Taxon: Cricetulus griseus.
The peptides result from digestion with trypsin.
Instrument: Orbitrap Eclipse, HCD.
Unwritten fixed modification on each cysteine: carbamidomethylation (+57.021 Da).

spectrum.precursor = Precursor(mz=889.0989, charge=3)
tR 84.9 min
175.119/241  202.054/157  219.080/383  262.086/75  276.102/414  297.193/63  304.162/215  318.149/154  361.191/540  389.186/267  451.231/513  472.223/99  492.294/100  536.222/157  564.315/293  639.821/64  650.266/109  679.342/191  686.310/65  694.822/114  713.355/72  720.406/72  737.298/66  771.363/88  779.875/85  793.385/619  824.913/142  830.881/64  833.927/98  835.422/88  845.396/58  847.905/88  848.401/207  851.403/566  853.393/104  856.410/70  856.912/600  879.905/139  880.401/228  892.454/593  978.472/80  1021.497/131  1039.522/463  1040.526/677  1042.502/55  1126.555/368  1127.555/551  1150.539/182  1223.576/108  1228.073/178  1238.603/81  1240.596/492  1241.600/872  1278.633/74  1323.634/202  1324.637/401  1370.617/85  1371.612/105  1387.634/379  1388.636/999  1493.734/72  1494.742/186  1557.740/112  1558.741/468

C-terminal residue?
Residue: arginine (R).

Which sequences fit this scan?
{"LPGGEQQSSDAGLFKEEGDLDFLGR": 0.99}

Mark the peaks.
[(175.119, "y1 +R"), (492.294, "y4 +FLG"), (304.162, "y5++ +D"), (720.406, "y6 +L"), (892.454, "y8 +GD"), (1021.497, "y9 +E"), (1150.539, "y10 +E"), (1278.633, "y11 +K"), (639.821, "y11++"), (713.355, "y12++ +F"), (833.927, "y15++ +AGL"), (978.472, "y18++ +SSD"), (1042.502, "y19++ +Q"), (1228.073, "y23++"), (851.403, "y24+++ +P"), (824.913, "y15-H2O++"), (1370.617, "b14-NH3"), (1371.612, "b14-NH3 iso1")]